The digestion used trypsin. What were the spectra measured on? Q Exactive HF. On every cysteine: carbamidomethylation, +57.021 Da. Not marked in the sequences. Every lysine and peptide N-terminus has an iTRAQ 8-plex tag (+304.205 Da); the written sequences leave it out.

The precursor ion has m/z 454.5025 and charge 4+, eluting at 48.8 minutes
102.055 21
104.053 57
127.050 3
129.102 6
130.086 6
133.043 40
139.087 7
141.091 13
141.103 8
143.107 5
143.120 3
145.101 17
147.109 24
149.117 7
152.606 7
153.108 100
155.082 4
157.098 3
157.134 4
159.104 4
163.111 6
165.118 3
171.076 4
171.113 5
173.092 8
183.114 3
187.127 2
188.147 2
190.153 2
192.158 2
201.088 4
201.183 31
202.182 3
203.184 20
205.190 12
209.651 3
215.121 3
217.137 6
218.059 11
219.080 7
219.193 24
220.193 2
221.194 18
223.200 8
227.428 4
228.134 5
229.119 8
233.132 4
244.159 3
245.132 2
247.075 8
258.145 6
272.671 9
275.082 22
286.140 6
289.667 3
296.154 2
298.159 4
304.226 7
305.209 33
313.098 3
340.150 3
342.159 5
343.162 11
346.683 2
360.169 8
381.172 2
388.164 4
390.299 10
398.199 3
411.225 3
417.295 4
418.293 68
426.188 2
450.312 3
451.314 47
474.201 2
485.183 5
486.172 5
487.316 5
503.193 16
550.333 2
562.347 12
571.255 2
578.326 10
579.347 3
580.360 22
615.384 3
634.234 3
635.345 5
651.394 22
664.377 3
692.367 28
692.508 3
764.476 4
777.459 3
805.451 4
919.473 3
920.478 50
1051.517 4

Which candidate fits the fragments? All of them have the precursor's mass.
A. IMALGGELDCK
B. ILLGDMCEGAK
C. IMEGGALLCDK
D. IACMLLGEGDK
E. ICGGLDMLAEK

Choice E, ICGGLDMLAEK.

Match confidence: 0.99
Marked peaks: 451.314 -> y1+, 580.360 -> y2+, 651.394 -> y3+, 764.476 -> y4+, 418.293 -> b1+, 578.326 -> b2+, 635.345 -> b3+, 692.367 -> b4+, 805.451 -> b5+, 920.478 -> b6+, 1051.517 -> b7+, 562.347 -> y2-H2O+, 390.299 -> a1+, 550.333 -> a2+, 777.459 -> a5+, 228.134 -> int. GGL, 275.082 -> int. CGG, 286.140 -> int. GLD, 343.162 -> int. GGLD, 388.164 -> int. CGGL, 102.055 -> E immonium, 104.053 -> M immonium, 133.043 -> C(cam) immonium, 305.209 -> tag ion